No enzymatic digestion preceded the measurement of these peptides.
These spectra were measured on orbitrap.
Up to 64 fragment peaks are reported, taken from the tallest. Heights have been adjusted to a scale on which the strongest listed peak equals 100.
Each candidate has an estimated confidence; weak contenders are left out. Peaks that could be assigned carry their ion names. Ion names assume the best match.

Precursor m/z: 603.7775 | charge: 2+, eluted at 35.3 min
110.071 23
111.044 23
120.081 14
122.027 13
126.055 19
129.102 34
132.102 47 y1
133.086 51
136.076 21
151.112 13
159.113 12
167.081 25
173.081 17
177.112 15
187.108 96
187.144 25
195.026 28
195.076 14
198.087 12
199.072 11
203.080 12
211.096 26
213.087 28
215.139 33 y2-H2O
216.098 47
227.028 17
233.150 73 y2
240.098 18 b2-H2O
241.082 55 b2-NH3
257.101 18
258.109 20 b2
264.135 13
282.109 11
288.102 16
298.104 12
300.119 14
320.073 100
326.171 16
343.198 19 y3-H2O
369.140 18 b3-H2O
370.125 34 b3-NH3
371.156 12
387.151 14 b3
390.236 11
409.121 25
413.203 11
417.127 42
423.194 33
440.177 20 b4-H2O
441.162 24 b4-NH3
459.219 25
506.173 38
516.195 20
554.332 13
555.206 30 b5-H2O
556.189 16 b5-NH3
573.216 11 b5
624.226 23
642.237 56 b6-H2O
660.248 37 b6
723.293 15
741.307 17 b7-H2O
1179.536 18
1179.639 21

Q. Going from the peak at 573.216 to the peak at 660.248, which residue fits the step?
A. With a residue mass of 87.032, serine (S) matches the gap of 87.032.

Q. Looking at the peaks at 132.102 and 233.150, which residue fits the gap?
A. Difference 101.048, in line with threonine (T) (residue mass 101.048).

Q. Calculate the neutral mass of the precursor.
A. 1205.540 Da, which is the difference m/z − 1.00728 multiplied by 2.

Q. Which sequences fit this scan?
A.
- QEEADSVSQTL (0.99)

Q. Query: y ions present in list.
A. y1 and y2.

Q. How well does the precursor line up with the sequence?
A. A theoretical m/z of 603.7779 puts the error at -0.6 ppm.